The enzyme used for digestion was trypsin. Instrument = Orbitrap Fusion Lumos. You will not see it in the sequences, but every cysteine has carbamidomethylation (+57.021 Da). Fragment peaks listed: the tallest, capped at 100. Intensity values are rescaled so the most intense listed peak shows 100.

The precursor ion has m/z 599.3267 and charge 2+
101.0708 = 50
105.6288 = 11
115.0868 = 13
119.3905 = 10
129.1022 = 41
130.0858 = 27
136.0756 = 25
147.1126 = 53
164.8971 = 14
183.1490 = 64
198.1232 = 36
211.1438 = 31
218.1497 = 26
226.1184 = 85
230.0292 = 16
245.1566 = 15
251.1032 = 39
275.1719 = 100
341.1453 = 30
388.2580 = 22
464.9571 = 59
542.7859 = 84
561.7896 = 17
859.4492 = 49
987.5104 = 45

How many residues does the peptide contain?
11 amino acid residues.

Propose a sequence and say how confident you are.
{"LPQDENLLGAK": "99%"}

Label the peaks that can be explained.
101.0708 -> imm(Q) | 129.1022 -> y1-H2O | 130.0858 -> y1-NH3 | 147.1126 -> y1 | 183.1490 -> a2 | 198.1232 -> int PQ-CO | 211.1438 -> b2 | 218.1497 -> y2 | 226.1184 -> int PQ | 275.1719 -> y3 | 341.1453 -> int PQD | 388.2580 -> y4 | 542.7859 -> y10^2+ | 859.4492 -> y8 | 987.5104 -> y9

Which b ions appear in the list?
b2.

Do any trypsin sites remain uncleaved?
There are none.

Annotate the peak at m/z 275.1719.
You are looking at y3 at m/z 275.1719, which corresponds to the last 3 residues (GAK), charge 1+.